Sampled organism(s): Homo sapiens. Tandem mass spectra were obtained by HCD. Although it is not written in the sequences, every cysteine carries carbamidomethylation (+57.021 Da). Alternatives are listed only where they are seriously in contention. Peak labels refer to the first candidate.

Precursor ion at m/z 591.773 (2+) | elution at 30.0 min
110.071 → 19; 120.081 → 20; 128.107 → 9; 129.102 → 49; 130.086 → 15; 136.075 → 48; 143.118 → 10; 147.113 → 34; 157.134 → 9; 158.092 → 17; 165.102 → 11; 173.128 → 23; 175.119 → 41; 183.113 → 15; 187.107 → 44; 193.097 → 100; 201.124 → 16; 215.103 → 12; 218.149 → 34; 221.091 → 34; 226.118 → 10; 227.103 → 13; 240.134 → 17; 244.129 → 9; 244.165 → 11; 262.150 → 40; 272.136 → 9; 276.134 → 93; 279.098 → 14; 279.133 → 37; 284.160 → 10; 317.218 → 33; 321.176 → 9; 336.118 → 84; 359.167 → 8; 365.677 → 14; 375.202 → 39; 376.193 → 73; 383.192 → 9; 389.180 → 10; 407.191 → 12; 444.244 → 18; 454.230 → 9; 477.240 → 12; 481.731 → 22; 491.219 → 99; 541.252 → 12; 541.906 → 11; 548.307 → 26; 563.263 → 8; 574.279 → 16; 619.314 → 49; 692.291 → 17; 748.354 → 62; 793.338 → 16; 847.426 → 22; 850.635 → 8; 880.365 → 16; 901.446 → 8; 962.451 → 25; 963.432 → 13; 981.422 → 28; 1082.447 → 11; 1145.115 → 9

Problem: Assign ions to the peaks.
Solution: imm(Y) 136.075 | y_1-NH3 158.092 | y_1 175.119 | int(DV-CO) 187.107 | a_2 193.097 | int(DV) 215.103 | b_2 221.091 | int(KN[+0.9840]) 244.129 | y_2 262.150 | int(YD) 279.098 | b_3 336.118 | y_3-NH3 359.167 | y_6-H2O++ 365.677 | y_3 376.193 | y_8++ 481.731 | y_4 491.219 | y_9++ 563.263 | y_5 619.314 | y_6 748.354 | y_7 847.426 | y_8 962.451

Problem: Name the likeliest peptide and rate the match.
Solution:
1) GYDVEKN[+0.9840]NSR (confidence 95%)
2) GYDVEKNN[+0.9840]SR (confidence 5%)